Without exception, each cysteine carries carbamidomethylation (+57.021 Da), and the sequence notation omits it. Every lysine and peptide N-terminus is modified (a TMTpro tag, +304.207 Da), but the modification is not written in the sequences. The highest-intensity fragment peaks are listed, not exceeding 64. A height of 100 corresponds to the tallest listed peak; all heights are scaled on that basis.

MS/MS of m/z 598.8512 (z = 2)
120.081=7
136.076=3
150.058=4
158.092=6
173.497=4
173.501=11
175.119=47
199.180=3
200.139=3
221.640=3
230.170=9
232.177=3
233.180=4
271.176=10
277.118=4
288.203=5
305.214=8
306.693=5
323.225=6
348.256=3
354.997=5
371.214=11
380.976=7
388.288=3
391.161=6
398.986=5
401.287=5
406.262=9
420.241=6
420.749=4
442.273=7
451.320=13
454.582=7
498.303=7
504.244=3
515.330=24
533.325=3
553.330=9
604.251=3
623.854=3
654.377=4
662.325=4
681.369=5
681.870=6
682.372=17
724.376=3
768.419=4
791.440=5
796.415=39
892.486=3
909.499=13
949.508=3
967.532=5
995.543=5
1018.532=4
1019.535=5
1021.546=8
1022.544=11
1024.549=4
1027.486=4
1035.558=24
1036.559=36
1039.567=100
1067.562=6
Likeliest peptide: TFENIIR [firm]
Modifications: only the fixed ones | Calculated mass: 1195.6886 Da | Intensity explained: 37% | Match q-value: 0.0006 | Residues the ladder does not order: none
Peak annotations:
mz,ion
175.119,y1
288.203,y2
401.287,y3
515.330,y4
791.440,y6
406.262,b1
553.330,b2
682.372,b3
796.415,b4
909.499,b5
158.092,y1-17
271.176,y2-17
498.303,y4-17
654.377,a3
768.419,a4
391.161,int. FEN
504.244,int. FENI
120.081,imm(F)
305.214,tag ion

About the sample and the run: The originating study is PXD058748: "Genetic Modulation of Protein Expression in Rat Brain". Origin (species): Rattus norvegicus. The sample: material: whole brain. Enzymatic digestion was performed using trypsin. Setup: Orbitrap Fusion, HCD.